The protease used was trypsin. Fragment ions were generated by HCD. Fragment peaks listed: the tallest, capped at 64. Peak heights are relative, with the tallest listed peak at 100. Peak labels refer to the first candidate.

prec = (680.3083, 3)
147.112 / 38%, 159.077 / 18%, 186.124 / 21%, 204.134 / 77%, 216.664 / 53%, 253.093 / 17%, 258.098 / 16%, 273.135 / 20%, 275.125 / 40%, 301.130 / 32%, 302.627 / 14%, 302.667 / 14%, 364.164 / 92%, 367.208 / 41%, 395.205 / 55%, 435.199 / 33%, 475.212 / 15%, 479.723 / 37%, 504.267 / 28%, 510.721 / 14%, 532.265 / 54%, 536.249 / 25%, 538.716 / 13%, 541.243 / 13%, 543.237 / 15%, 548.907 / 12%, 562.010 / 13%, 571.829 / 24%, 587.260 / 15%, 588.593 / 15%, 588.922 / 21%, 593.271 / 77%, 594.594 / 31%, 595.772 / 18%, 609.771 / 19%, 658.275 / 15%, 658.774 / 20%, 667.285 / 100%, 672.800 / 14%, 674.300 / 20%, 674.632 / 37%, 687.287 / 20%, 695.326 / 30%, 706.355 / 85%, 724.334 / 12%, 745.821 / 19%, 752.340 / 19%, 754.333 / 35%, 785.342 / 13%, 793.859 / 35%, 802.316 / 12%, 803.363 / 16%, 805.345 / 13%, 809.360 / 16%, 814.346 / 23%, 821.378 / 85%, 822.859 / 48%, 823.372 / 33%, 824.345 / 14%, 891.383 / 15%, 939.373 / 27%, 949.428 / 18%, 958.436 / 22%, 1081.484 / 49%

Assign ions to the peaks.
y(1) (147.112), b(2) (159.077), y(2)-H2O (186.124), y(2) (204.134), int(HD) (253.093), int(HY-CO) (273.135), int(HH) (275.125), int(HY) (301.130), y(3) (364.164), a(4) (367.208), b(4) (395.205), y(4) (435.199), b(9)-H2O++ (475.212), y(9)++ (479.723), a(5) (504.267), b(5) (532.265), y(5) (536.249), b(10)++ (541.243), y(6) (593.271), y(16)+++ (594.594), b(11)++ (609.771), b(12)-H2O++ (658.275), b(12)-NH3++ (658.774), b(12)++ (667.285), y(13)++ (672.800), p-H2O+++ (674.300), p-NH3+++ (674.632), b(6) (695.326), y(7) (706.355), y(14)-NH3++ (745.821), b(14)++ (752.340), y(14)++ (754.333), b(15)-H2O++ (793.859), y(8)-H2O (803.363), b(7) (809.360), y(15)-NH3++ (814.346), y(8) (821.378), y(15)++ (822.859), y(16)++ (891.383), b(9)-H2O (949.428), y(9) (958.436), b(10) (1081.484)

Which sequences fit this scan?
TGVHHYNGTNHDLGTAC[Carbamidomethyl]GK (99%)